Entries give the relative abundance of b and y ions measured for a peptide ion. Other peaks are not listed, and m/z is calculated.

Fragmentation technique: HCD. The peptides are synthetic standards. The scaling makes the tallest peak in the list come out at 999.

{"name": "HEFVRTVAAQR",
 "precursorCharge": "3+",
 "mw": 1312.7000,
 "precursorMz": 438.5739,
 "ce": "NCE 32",
 "peakList": [[175.119,140,"y(1)"],[267.109,140,"b(2)"],[303.178,20,"y(2)"],[335.177,30,"b(5)^2+"],[374.215,50,"y(3)"],[385.701,20,"b(6)^2+"],[401.238,20,"y(7)^2+"],[414.177,30,"b(3)"],[435.235,30,"b(7)^2+"],[445.252,150,"y(4)"],[450.772,50,"y(8)^2+"],[470.754,60,"b(8)^2+"],[506.272,40,"b(9)^2+"],[513.246,20,"b(4)"],[524.307,589,"y(9)^2+"],[544.320,60,"y(5)"],[570.301,10,"b(10)^2+"],[588.828,999,"y(10)^2+"],[645.368,100,"y(6)"]]}

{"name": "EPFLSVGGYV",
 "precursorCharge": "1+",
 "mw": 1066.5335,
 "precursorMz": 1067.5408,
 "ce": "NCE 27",
 "peakList": [[227.103,37,"b(2)"],[281.150,130,"y(2)"],[338.171,92,"y(3)"],[374.171,296,"b(3)"],[395.193,278,"y(4)"],[487.255,684,"b(4)"],[494.261,462,"y(5)"],[574.287,833,"b(5)"],[581.293,721,"y(6)"],[673.356,888,"b(6)"],[694.377,647,"y(7)"],[730.377,537,"b(7)"],[787.398,684,"b(8)"],[841.445,148,"y(8)"],[938.498,130,"y(9)"],[950.462,999,"b(9)"]]}

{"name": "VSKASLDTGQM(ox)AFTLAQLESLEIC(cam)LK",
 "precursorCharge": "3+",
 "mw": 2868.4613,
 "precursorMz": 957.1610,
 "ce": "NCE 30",
 "peakList": [[147.113,160,"y(1)"],[187.108,50,"b(2)"],[260.197,170,"y(2)"],[315.203,50,"b(3)"],[386.240,110,"b(4)"],[420.228,759,"y(3)"],[473.272,70,"b(5)"],[533.312,519,"y(4)"],[567.777,120,"b(11)^2+"],[586.356,130,"b(6)"],[603.295,150,"b(12)^2+"],[662.354,340,"y(5)"],[701.383,160,"b(7)"],[727.353,160,"b(14)^2+"],[775.438,270,"y(6)"],[783.895,50,"b(15)^2+"],[802.430,100,"b(8)"],[819.414,100,"b(16)^2+"],[859.452,50,"b(9)"],[862.470,649,"y(7)"],[883.443,100,"b(17)^2+"],[939.985,40,"b(18)^2+"],[987.511,110,"b(10)"],[991.513,999,"y(8)"],[1104.597,609,"y(9)"],[1134.546,30,"b(11)"],[1205.583,120,"b(12)"],[1232.656,470,"y(10)"],[1303.693,500,"y(11)"],[1352.651,90,"b(13)"],[1416.777,90,"y(12)"],[1453.699,70,"b(14)"],[1517.824,110,"y(13)"],[1566.783,50,"b(15)"],[1637.820,60,"b(16)"]]}

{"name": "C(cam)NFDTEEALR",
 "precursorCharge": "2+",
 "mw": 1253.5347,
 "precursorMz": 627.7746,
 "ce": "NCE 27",
 "peakList": [[175.119,250,"y(1)"],[275.081,739,"b(2)"],[288.203,90,"y(2)"],[359.240,200,"y(3)"],[422.149,270,"b(3)"],[488.283,250,"y(4)"],[490.738,30,"y(8)^2+"],[537.176,100,"b(4)"],[617.325,340,"y(5)"],[638.224,20,"b(5)"],[718.373,669,"y(6)"],[833.400,919,"y(7)"],[967.346,30,"b(8)"],[980.468,999,"y(8)"],[1094.511,110,"y(9)"]]}

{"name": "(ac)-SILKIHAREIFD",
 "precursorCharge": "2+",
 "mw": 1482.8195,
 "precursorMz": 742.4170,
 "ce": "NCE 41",
 "peakList": [[134.045,30,"y(1)"],[243.134,599,"b(2)"],[281.113,140,"y(2)"],[356.218,200,"b(3)"],[444.222,180,"y(7)^2+"],[481.301,110,"b(8)^2+"],[484.313,50,"b(4)"],[500.764,30,"y(8)^2+"],[545.822,110,"b(9)^2+"],[564.812,50,"y(9)^2+"],[597.397,160,"b(5)"],[621.354,30,"y(10)^2+"],[679.341,170,"y(5)"],[750.378,480,"y(6)"],[887.437,999,"y(7)"],[961.594,40,"b(8)"],[1000.521,869,"y(8)"],[1128.616,430,"y(9)"],[1241.700,150,"y(10)"]]}

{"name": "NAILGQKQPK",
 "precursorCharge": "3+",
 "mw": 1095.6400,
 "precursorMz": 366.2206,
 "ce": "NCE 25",
 "peakList": [[147.113,20,"y(1)"],[186.087,70,"b(2)"],[244.166,110,"y(2)"],[250.663,10,"y(4)^2+"],[299.171,30,"b(3)"],[314.692,20,"y(5)^2+"],[343.203,549,"y(6)^2+"],[372.224,30,"y(3)"],[399.745,999,"y(7)^2+"],[427.248,30,"b(8)^2+"],[456.287,260,"y(8)^2+"],[491.806,130,"y(9)^2+"],[500.319,40,"y(4)"],[628.378,10,"y(5)"],[685.399,110,"y(6)"],[798.483,40,"y(7)"]]}

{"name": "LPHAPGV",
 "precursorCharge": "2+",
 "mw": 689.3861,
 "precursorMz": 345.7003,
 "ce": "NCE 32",
 "peakList": [[118.086,863,"y(1)"],[175.108,322,"y(2)"],[210.124,34,"b(4)^2+"],[211.144,135,"b(2)"],[272.160,711,"y(3)"],[289.158,34,"y(6)^2+"],[343.198,576,"y(4)"],[348.203,610,"b(3)"],[419.240,999,"b(4)"],[480.257,135,"y(5)"],[516.293,68,"b(5)"],[573.314,508,"b(6)"],[577.309,559,"y(6)"]]}

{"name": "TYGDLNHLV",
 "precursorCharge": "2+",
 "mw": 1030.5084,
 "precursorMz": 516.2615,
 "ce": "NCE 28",
 "peakList": [[118.086,20,"y(1)"],[231.170,30,"y(2)"],[265.118,230,"b(2)"],[322.140,30,"b(3)"],[368.229,100,"y(3)"],[401.180,20,"b(7)^2+"],[437.167,30,"b(4)"],[465.738,80,"y(8)^2+"],[482.272,60,"y(4)"],[595.356,80,"y(5)"],[710.383,70,"y(6)"],[767.405,999,"y(7)"],[801.353,40,"b(7)"],[914.437,10,"b(8)"],[930.468,90,"y(8)"]]}